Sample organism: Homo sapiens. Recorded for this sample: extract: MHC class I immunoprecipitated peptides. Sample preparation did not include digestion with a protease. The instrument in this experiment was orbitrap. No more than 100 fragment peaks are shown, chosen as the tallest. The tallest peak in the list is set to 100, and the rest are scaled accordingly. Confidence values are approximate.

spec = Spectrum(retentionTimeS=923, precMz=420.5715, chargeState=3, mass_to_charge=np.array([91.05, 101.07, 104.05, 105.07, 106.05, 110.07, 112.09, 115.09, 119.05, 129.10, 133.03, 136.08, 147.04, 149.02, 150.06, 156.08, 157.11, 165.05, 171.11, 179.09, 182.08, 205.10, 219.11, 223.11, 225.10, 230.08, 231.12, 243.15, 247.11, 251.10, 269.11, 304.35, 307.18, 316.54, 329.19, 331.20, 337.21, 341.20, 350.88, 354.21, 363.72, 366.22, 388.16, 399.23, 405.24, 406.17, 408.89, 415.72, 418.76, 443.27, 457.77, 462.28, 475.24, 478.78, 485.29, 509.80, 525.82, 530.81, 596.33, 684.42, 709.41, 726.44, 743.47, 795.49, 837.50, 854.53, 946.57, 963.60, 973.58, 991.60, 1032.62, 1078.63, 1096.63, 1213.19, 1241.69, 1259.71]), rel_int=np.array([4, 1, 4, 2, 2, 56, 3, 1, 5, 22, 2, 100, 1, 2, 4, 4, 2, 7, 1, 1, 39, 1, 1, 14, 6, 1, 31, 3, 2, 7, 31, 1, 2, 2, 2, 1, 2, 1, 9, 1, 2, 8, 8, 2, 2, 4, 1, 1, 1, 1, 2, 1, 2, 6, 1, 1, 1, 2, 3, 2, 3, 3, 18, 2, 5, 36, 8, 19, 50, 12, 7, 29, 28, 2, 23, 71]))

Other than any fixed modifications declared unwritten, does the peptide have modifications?
No, none to report.

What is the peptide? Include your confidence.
{"RTARQLKHSY": "99%"}

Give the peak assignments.
101.07 = immonium Q, 110.07 = immonium H, 112.09 = immonium R-NH3, 136.08 = immonium Y, 182.08 = y1, 225.10 = int. HS, 243.15 = b4++, 251.10 = y2-H2O, 269.11 = y2, 307.18 = b5++, 329.19 = b3, 363.72 = b6++, 388.16 = y3-H2O, 406.17 = y3, 418.76 = b7-H2O++, 530.81 = b9-H2O++, 596.33 = b5-NH3, 709.41 = b6-NH3, 726.44 = b6, 837.50 = b7-NH3, 854.53 = b7, 963.60 = a8, 973.58 = b8-H2O, 991.60 = b8, 1078.63 = b9, 1259.71 = prec